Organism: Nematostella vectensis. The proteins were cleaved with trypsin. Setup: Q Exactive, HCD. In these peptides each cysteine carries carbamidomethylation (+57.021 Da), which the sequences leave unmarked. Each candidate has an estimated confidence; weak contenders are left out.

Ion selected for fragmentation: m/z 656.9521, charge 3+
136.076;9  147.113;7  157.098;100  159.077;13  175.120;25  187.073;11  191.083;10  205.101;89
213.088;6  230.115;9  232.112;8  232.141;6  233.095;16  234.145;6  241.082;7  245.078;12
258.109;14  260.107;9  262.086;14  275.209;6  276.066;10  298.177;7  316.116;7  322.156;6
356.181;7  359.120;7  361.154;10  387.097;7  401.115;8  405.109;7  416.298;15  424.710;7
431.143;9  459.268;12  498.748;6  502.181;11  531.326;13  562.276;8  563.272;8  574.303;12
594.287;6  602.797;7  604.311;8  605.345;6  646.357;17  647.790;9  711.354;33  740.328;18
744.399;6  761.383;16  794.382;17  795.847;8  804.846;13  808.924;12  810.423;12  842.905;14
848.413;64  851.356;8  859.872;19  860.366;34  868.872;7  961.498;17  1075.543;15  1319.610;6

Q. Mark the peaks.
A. [(175.120, "y1"), (416.298, "y3"), (531.326, "y4"), (646.357, "y5"), (761.383, "y6"), (848.413, "y7"), (424.710, "y7++"), (961.498, "y8"), (1075.543, "y9"), (602.797, "y10++"), (1319.610, "y11"), (740.328, "y12++"), (804.846, "y13++"), (868.872, "y14++"), (233.095, "b2"), (361.154, "b3"), (594.287, "y10-NH3++"), (795.847, "y13-H2O++"), (859.872, "y14-H2O++"), (860.366, "y14-NH3++"), (205.101, "a2"), (230.115, "internal-QE-CO"), (232.112, "internal-MQ-CO"), (245.078, "internal-DE"), (258.109, "internal-QE"), (260.107, "internal-MQ"), (276.066, "internal-CD"), (359.120, "internal-DEN"), (387.097, "internal-ECD-H2O"), (405.109, "internal-ECD")]

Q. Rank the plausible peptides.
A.
1. TMQECDENLSDDDLKR: 0.99